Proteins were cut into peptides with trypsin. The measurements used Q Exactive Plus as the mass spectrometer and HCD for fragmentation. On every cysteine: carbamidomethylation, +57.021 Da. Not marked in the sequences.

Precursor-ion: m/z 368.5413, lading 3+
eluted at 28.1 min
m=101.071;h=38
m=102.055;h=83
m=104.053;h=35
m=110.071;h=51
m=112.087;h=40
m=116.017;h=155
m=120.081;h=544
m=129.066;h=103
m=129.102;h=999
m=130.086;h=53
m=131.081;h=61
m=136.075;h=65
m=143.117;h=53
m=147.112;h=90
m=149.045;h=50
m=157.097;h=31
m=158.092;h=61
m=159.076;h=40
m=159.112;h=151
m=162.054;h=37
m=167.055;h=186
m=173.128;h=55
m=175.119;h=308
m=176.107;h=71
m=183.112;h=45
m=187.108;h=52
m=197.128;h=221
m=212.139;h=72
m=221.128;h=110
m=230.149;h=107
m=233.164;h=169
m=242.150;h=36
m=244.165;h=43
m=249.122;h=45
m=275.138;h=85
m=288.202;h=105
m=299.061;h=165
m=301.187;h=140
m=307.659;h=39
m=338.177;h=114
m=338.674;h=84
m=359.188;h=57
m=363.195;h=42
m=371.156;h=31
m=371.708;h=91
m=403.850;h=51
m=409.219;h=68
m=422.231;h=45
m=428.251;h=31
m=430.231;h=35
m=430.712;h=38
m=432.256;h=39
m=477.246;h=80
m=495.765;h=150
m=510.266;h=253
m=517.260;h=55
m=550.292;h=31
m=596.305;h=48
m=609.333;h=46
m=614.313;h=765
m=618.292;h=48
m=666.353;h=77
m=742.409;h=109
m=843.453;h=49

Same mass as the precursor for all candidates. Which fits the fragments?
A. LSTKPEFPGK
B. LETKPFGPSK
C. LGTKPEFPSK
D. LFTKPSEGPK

Option D: LFTKPSEGPK. Ion matches (b and y): 3 for A, 2 for B, 2 for C and 12 for D.

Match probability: 0.99
Fragment annotation:
- Imm-E, 102.055
- Imm-F, 120.081
- y1-18, 129.102
- y1-17, 130.086
- y1, 147.112
- a2, 233.164
- y2, 244.165
- y3, 301.187
- y6^2, 307.659
- y7-17^2, 363.195
- internal PSEG, 371.156
- y7^2, 371.708
- y8^2, 422.231
- y4, 430.231
- y9^2, 495.765
- y5, 517.260
- y6-18, 596.305
- y6, 614.313
- y7, 742.409
- y8, 843.453